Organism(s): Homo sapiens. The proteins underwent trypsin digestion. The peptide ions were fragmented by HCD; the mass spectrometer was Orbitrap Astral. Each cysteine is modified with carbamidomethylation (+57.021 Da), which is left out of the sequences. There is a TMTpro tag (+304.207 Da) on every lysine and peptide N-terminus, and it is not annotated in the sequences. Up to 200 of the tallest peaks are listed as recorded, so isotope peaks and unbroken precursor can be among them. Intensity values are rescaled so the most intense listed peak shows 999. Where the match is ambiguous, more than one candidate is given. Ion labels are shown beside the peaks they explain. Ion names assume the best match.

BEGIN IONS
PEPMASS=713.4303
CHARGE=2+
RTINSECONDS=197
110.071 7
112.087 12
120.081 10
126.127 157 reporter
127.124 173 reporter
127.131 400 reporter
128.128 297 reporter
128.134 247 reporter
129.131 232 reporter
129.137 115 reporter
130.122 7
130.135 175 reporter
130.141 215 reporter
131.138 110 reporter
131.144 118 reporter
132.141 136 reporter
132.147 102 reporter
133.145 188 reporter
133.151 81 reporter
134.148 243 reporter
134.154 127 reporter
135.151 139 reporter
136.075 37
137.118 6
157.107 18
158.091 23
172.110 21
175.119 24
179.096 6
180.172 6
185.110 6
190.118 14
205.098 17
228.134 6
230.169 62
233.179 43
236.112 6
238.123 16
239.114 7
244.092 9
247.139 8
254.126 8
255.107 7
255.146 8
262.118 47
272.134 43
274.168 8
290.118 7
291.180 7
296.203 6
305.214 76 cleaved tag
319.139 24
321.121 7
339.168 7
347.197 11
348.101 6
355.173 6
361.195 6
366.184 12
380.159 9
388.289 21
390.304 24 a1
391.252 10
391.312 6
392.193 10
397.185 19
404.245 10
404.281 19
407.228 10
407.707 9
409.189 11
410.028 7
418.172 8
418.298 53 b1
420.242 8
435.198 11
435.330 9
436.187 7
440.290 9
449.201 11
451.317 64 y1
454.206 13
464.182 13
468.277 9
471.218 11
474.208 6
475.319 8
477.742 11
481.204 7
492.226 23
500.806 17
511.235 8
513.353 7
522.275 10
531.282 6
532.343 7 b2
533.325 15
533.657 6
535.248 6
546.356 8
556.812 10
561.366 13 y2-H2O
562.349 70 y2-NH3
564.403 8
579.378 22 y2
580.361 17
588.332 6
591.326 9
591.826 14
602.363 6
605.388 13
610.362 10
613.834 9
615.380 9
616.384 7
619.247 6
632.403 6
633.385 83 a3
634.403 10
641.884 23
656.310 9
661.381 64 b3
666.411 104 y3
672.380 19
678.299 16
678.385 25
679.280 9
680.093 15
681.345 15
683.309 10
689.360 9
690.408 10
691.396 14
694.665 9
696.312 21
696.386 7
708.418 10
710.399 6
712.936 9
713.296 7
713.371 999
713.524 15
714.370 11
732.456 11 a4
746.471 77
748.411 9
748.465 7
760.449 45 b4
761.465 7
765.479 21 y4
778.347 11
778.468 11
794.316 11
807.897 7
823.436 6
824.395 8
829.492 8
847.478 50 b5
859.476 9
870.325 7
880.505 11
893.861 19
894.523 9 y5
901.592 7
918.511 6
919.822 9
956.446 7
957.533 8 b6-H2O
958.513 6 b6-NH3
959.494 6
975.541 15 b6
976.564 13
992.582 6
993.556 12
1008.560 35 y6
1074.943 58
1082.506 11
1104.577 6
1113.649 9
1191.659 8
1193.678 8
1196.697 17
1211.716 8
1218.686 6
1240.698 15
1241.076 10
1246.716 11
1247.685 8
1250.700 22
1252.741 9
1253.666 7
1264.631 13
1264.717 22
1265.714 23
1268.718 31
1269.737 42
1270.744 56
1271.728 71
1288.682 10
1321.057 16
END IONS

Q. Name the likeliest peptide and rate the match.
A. LNEVSQK (very strong, 99%)

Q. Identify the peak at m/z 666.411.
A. The ion y3 gives the peak at m/z 666.411; it corresponds to the last 3 residues (SQK), charge 1+.

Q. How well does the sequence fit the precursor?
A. Taking 713.4315 as the calculated m/z, the error equals -1.7 ppm.